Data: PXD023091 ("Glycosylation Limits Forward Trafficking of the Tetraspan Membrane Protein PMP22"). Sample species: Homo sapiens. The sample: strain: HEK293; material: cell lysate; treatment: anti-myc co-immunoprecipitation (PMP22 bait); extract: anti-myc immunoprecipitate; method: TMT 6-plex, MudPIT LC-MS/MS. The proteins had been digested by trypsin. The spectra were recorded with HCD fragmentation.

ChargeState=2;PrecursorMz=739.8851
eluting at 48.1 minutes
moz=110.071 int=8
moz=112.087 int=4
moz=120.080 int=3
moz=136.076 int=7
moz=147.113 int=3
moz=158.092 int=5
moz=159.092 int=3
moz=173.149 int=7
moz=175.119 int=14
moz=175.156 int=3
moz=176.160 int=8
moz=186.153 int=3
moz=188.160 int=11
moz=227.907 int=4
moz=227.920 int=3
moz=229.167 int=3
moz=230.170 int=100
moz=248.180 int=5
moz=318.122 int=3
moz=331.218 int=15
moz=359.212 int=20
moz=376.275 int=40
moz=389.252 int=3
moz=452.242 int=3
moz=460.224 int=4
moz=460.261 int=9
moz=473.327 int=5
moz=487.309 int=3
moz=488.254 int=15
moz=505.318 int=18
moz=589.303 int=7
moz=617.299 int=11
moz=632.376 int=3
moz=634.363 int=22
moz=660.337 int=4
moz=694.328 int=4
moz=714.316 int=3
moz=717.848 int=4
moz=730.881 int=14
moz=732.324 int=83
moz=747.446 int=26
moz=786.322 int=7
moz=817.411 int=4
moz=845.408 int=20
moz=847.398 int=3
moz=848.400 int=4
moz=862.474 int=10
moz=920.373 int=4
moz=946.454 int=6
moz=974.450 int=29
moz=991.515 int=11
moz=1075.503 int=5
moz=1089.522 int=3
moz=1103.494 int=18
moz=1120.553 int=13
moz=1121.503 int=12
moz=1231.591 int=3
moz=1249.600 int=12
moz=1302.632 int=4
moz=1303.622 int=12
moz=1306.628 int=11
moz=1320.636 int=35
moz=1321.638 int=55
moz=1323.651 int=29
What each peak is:
376.275: y1
505.318: y2
634.363: y3
747.446: y4
862.474: y5
991.515: y6
1120.553: y7
359.212: b1
488.254: b2
617.299: b3
732.324: b4
845.408: b5
974.450: b6
1103.494: b7
487.309: y2-H2O
714.316: b4-H2O
331.218: a1
460.261: a2
589.303: a3
817.411: a5
946.454: a6
1075.503: a7
730.881: parent-H2O²⁺
230.170: whole tag
Match: (tmt)-EEEDIEEK(tmt), near certain
Molecular formula: C57[13C]8H105N11[15N]2O25
Precursor mass error: +0.2 ppm
From protein: Protein diaphanous homolog 3 (DIAPH3, Q9NSV4)
Location: 695-702
Taxon: Homo sapiens